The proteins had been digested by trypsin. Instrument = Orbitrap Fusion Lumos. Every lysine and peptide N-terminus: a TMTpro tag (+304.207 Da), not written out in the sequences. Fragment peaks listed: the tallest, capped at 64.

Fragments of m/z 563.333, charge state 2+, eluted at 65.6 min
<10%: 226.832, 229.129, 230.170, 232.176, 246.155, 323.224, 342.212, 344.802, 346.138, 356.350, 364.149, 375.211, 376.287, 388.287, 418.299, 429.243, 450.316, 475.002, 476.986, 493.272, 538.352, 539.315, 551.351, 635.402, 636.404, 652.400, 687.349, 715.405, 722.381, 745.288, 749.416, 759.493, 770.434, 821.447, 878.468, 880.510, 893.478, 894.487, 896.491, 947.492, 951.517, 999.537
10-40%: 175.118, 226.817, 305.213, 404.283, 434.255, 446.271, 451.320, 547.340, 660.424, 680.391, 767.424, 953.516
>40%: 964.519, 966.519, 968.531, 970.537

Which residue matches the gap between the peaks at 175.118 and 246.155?
The interval measures 71.037 and matches alanine (A), residue mass 71.037.

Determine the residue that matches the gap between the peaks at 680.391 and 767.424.
The peaks are 87.033 apart, matching serine (S) with residue mass 87.032.

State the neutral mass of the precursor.
The m/z less the proton mass (1.00728), all multiplied by 2, is 1124.651 Da.

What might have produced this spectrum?
1) VFESLAR (99%)

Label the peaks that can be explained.
  175.12 y1
  229.13 y2-NH3
  246.16 y2
  305.21 cleaved tag
  342.21 y3-NH3
  346.14 internal FES-H2O
  364.15 internal FES
  376.29 a1
  404.28 b1
  429.24 y4-NH3
  446.27 y4
  551.35 b2
  652.40 a3
  680.39 b3
  722.38 y6
  749.42 b4-H2O
  767.42 b4
  880.51 b5

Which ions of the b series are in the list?
b1, b2, b3, b4 and b5.

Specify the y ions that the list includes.
y1, y2, y4 and y6.

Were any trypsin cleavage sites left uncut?
Missed cleavages: none.

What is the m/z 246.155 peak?
m/z 246.155 corresponds to y2, i.e. the last 2 residues (AR), charge 1+.